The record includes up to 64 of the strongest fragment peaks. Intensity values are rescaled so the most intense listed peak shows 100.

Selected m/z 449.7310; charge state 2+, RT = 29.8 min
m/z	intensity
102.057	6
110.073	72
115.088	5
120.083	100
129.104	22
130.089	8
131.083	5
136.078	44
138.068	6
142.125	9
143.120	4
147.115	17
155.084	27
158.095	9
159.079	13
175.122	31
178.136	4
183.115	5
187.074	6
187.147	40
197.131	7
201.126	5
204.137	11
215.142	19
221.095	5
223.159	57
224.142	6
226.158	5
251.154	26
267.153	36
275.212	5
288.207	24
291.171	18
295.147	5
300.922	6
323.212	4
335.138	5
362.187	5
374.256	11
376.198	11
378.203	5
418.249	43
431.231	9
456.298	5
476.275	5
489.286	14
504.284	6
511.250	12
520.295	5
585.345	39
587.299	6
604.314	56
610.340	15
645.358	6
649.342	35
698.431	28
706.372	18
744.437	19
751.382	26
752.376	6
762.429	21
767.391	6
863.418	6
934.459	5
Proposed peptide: FFDDAKR
Est. probability: 99%
Modified residues: none
Mass error: +14.4 ppm
Explained intensity: 27%
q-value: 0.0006
Observed mass: 897.447 Da
Residues whose order the peaks leave open: A5-K6
Peak assignments:
120.08 immonium F
158.10 y1-NH3+
175.12 y1+
267.15 a2+
295.15 b2+
374.26 y3+
376.20 y6++
489.29 y4+
604.31 y5+
751.38 y6+

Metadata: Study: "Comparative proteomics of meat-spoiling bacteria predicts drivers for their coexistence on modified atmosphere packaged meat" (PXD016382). Sample conditions: material: bacterial cells; medium: meat simulation medium; time: exponential growth phase. Digestion of the proteins employed trypsin. The instrument was Q Exactive HF-X, and the fragmentation method was HCD.